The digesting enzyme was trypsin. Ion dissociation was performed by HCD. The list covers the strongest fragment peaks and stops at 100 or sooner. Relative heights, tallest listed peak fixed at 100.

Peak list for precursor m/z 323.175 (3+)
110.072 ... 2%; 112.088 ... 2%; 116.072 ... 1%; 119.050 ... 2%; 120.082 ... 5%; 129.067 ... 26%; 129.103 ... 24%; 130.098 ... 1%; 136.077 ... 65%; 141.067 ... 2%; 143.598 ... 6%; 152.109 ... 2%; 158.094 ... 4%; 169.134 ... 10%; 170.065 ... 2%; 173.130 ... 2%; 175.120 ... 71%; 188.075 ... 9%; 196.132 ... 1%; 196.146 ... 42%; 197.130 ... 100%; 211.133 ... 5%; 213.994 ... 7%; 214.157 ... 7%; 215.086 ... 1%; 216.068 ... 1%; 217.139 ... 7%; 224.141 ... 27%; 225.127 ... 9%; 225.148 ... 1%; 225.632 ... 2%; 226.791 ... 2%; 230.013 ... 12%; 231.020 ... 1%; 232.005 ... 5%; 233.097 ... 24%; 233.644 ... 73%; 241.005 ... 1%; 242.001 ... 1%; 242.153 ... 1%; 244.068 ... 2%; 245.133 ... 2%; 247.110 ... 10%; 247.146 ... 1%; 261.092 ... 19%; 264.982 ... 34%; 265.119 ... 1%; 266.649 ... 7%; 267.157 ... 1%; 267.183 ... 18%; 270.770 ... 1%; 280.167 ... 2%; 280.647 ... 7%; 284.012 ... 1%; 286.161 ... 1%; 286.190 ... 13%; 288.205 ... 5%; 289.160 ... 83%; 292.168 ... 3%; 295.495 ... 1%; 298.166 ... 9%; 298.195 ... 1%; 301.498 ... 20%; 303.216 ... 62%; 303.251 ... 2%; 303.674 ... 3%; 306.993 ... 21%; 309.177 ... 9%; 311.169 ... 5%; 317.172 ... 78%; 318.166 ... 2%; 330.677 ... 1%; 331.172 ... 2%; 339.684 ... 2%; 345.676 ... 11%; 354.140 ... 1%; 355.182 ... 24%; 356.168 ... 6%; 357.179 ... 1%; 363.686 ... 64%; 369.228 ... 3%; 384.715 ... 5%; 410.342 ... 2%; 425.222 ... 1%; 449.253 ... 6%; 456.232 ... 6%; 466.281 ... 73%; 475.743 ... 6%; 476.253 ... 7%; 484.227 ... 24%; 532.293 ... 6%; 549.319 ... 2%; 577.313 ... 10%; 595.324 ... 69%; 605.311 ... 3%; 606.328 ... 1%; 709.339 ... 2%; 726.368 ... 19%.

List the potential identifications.
* QIMEYKR, confident

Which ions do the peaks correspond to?
mz,ion
112.09,imm R-NH3
136.08,imm Y
143.60,y2-NH3++
158.09,y1-NH3
175.12,y1
214.16,a2
217.14,int(IM-CO)
224.14,b2-H2O
225.13,b2-NH3
233.10,int(ME-CO)
233.64,y3++
242.15,b2
245.13,int(IM)
261.09,int(ME)
286.19,y2-NH3
289.16,y4-H2O++
292.17,int(YK)
298.17,y4++
303.22,y2
317.17,parent-H2O+++
355.18,b3-H2O
356.17,b3-NH3
363.69,y5++
449.25,y3-NH3
466.28,y3
484.23,b4-H2O
577.31,y4-H2O
595.32,y4
709.34,y5-NH3
726.37,y5

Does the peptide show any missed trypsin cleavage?
It contains 1, located after K6.

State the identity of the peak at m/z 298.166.
At m/z 298.166: y4++, corresponding to the last 4 residues (EYKR), charge 2+.